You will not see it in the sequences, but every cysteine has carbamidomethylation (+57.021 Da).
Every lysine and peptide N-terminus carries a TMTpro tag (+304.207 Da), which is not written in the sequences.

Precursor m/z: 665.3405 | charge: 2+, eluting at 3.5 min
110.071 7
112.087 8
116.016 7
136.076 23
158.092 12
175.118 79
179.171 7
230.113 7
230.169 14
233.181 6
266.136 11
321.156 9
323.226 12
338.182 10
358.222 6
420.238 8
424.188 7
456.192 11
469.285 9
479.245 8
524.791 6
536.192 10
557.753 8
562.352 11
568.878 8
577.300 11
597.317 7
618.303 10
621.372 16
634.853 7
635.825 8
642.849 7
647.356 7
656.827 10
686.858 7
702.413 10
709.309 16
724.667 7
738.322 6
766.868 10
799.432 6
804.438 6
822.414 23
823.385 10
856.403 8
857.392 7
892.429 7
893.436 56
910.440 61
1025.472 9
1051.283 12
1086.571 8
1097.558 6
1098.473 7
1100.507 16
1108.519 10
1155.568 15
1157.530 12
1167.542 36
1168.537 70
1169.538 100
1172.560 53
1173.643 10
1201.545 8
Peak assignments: 175.118 y1 +R, 338.182 y2 +Y, 621.372 y5 +LAV, 910.440 y7 +EC, 420.238 b1 +D, 709.309 b3 +EC, 822.414 b4 +L, 893.436 b5 +A, 1155.568 b7 +VY, 158.092 y1-17, 321.156 y2-17, 892.429 y7-18, 656.827 prec-17^2+, 112.087 imm. R-17, 136.076 imm. Y
Likeliest peptide: DECLAVYR
Confidence: near certain, 99%
Elemental formula: C51[13C]7H93N13[15N]2O18S | Calculated mass: 1328.6719 Da | Intensity explained: 35% | Bonds covered: 6 of 7 | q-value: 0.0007 | From protein: Signal recognition particle subunit SRP72 (SRP72, O76094) | Position in protein: 126-133 | Species: Homo sapiens | Observed mass: 1328.666 Da

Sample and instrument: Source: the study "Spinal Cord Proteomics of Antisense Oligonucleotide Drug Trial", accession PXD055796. Sample: Homo sapiens. Recorded for this sample: run type: fraction series; material: spinal cord tissue; extract: high-pH reversed-phase peptide fraction; fraction: 49. The sample was digested using trypsin. Spectra were recorded on Orbitrap Astral using HCD fragmentation.